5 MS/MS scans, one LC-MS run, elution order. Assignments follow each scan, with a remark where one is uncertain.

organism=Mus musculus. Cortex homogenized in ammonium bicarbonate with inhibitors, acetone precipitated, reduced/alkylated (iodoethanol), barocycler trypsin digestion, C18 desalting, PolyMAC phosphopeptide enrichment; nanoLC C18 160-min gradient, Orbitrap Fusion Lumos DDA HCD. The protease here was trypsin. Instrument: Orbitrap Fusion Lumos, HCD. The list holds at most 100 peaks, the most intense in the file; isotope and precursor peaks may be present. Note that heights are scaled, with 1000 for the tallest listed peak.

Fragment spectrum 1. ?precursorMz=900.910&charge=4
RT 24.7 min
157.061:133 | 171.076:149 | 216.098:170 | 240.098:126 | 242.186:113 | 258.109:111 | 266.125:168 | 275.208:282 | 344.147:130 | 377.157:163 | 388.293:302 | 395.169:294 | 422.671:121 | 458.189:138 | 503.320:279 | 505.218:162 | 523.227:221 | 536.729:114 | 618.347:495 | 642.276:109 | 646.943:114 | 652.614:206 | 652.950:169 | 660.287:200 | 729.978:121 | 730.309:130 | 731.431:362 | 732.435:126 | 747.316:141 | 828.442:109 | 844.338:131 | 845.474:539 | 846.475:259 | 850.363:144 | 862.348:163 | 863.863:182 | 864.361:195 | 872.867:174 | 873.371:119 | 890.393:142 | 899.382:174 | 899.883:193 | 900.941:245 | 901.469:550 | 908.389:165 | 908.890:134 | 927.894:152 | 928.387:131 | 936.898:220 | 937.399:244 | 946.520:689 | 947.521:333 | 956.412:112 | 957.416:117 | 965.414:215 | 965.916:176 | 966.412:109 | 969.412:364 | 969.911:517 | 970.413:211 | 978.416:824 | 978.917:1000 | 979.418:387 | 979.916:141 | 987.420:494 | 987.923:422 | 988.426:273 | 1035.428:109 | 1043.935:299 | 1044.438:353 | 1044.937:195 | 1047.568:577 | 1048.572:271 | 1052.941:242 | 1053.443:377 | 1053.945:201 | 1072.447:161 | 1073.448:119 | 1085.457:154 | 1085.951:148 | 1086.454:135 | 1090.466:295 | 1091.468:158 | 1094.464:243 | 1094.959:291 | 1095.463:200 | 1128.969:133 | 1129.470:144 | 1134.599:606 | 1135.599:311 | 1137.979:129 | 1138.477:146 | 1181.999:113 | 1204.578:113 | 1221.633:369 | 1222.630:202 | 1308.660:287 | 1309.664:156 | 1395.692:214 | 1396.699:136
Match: EQHQHSDLDSNQTHSAGTMTSSSSTTNIDDLKK [very high, 99%]
Matched peaks: 275.208 = y2, 388.293 = y3, 503.320 = y4, 618.347 = y5, 731.431 = y6, 845.474 = y7, 946.520 = y8, 1047.568 = y9, 1134.599 = y10, 1221.633 = y11, 1308.660 = y12, 1395.692 = y13, 258.109 = b2, 395.169 = b3, 523.227 = b4, 660.287 = b5, 747.316 = b6, 862.348 = b7, 1090.466 = b9, 872.867 = b15^2, 908.389 = b16^2, 936.898 = b17^2, 987.420 = b18^2, 1052.941 = b19^2, 828.442 = y7-17, 240.098 = b2-18, 377.157 = b3-18, 505.218 = b4-18, 642.276 = b5-18, 844.338 = b7-18, 422.671 = b7-18^2, 1072.447 = b9-18, 536.729 = b9-18^2, 863.863 = b15-18^2, 927.894 = b17-18^2, 978.416 = b18-18^2, 1043.935 = b19-18^2, 1094.464 = b20-18^2, 1137.979 = b21-18^2, 216.098 = int TN, 242.186 = int LK, 266.125 = int QH, 344.147 = int DLD, 458.189 = int NIDD, 732.435 = y6+i, 846.475 = y7+i, 864.361 = b15-18^2+i, 873.371 = b15^2+i, 908.890 = b16^2+i, 937.399 = b17^2+i, 947.521 = y8+i, 978.917 = b18-18^2+i, 979.418 = b18-18^2+2i, 979.916 = b18-18^2+3i, 987.923 = b18^2+i, 988.426 = b18^2+2i, 1044.438 = b19-18^2+i, 1044.937 = b19-18^2+2i, 1048.572 = y9+i, 1053.443 = b19^2+i, 1053.945 = b19^2+2i, 1073.448 = b9-18+i, 1091.468 = b9+i, 1094.959 = b20-18^2+i, 1095.463 = b20-18^2+2i, 1135.599 = y10+i, 1138.477 = b21-18^2+i, 1222.630 = y11+i, 1309.664 = y12+i, 1396.699 = y13+i

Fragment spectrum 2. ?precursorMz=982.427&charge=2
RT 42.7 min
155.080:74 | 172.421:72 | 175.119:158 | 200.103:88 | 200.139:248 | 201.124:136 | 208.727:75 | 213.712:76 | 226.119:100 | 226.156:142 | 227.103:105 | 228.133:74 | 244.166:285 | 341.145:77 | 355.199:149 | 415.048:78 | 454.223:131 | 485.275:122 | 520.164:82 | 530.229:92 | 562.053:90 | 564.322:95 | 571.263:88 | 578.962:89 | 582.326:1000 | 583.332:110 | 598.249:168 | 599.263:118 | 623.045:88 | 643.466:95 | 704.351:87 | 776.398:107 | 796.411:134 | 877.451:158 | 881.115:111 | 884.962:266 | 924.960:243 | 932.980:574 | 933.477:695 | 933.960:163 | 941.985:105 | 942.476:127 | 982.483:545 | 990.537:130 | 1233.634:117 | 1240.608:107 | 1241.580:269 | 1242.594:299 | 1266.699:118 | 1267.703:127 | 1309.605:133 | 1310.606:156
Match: DLDGSY[Phospho]DQLTGHPPGPSK [low, 50%] or DLDGS[Phospho]YDQLTGHPPGPSK [low, 40%]
Localization is not certain.
Matched peaks (top candidate): 485.275 = y5, 582.326 = y6, 776.398 = y8, 877.451 = y9, 990.537 = y10, 1233.634 = y12, 564.322 = y6-18, 201.124 = a2, 583.332 = y6+i

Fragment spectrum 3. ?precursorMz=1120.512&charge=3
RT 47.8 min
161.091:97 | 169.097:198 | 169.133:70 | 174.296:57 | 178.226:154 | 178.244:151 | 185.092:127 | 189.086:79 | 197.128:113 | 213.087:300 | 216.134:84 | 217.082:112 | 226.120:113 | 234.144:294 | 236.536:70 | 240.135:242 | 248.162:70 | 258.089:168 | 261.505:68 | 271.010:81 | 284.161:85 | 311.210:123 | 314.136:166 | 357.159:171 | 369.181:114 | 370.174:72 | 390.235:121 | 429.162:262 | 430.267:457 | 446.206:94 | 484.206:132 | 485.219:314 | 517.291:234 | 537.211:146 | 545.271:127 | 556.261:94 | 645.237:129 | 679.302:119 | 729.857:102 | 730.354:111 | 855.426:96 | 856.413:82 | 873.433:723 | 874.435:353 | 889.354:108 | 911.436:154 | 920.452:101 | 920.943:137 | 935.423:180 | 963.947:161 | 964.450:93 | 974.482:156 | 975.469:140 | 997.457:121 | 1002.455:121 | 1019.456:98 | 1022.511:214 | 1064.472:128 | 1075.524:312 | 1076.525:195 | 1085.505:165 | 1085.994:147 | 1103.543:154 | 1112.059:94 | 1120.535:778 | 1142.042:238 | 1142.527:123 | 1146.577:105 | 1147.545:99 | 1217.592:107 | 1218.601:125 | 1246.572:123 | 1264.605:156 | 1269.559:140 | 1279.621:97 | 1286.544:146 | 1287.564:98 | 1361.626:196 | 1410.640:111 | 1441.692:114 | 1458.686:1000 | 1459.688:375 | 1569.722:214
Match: TSPDTDSEMLIDQSPSDDKGHTEENLSPVSK [high, 90%]
Matched peaks: 234.144 = y2, 430.267 = y4, 517.291 = y5, 1103.543 = y10, 920.452 = y17^2, 963.947 = y18^2, 1085.505 = y20^2, 1142.042 = y21^2, 189.086 = b2, 216.134 = y2-18, 1279.621 = y12-18, 911.436 = y17-18^2, 1019.456 = y19-17^2, 484.206 = b5-18, 1287.564 = b12-18, 161.091 = a2, 284.161 = int SPV, 314.136 = int PDT, 429.162 = int PDTD, 645.237 = int PDTDSE, 964.450 = y18^2+i

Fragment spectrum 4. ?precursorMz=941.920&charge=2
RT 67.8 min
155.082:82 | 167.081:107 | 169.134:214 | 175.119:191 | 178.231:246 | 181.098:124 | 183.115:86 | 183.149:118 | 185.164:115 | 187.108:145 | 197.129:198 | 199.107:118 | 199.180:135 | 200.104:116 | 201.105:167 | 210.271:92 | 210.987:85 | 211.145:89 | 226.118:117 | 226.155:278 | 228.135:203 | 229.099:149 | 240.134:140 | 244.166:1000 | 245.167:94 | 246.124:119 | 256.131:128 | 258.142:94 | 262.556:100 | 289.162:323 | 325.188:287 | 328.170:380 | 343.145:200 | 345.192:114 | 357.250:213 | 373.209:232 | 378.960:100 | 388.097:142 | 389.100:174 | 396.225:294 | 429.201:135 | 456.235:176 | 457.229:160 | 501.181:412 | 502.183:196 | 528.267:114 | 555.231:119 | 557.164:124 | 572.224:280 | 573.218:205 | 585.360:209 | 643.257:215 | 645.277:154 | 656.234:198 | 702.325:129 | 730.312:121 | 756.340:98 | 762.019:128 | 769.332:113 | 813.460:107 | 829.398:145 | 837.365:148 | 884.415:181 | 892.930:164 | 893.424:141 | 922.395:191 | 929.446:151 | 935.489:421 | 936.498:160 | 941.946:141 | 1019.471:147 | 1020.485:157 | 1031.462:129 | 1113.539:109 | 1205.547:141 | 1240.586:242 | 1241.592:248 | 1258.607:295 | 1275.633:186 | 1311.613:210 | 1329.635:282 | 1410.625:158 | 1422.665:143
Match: MPVQASS[Phospho]C[Carbamidomethyl]EEVLDLPK [low, 50%] or MPVQAS[Phospho]SC[Carbamidomethyl]EEVLDLPK [low, 45%]
Localization is not certain.
Matched peaks (top candidate): 244.166 = y2, 357.250 = y3, 585.360 = y5, 229.099 = b2, 328.170 = b3, 226.155 = y2-18, 1258.607 = y11-98, 1329.635 = y12-98, 769.332 = y13-18^2, 201.105 = a2, 892.930 = parent-98^2, 325.188 = int PVQ, 396.225 = int PVQA, 457.229 = int EVLD, 245.167 = y2+i, 893.424 = parent-98^2+i

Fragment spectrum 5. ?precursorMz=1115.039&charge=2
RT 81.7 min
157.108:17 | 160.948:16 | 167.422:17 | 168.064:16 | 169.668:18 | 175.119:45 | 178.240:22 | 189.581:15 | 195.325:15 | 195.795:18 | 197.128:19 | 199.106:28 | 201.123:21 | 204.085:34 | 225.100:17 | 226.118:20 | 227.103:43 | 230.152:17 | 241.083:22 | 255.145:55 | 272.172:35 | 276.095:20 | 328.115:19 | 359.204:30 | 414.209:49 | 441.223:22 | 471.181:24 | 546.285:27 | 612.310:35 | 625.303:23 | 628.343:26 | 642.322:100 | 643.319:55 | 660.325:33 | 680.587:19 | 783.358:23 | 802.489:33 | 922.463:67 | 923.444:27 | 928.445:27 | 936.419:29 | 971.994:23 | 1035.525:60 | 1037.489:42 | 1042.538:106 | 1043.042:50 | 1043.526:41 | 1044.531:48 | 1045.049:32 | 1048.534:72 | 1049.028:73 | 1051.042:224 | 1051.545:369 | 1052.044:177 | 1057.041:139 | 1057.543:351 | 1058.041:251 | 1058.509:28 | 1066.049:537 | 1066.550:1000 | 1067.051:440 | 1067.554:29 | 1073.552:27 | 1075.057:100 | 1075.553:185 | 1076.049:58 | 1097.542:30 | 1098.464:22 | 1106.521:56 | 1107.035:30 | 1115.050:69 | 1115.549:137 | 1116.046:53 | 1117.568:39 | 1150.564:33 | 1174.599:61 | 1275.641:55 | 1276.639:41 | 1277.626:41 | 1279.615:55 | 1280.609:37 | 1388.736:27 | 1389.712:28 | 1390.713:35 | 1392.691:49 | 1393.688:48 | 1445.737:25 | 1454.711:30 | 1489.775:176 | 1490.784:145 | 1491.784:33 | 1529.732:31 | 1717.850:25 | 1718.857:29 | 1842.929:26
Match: RTSS[Phospho]LDTITGPYLTGQWPR [low, 50%] or RTS[Phospho]SLDTITGPYLTGQWPR [very low, 20%] or RT[Phospho]SSLDTITGPYLTGQWPR [very low, 15%]
Localization is not certain.
Matched peaks (top candidate): 175.119 = y1, 272.172 = y2, 1117.568 = y9, 1174.599 = y10, 1275.641 = y11, 1388.736 = y12, 1489.775 = y13, 157.108 = y1-18, 255.145 = y2-17, 441.223 = y3-17, 414.209 = b4-98, 642.322 = b6-98, 936.419 = b8-18, 1066.049 = parent-98^2, 1106.521 = parent-17^2, 1066.550 = parent-98^2+i, 1067.051 = parent-98^2+2i, 1067.554 = parent-98^2+3i, 1276.639 = y11+i, 1490.784 = y13+i, 1491.784 = y13+2i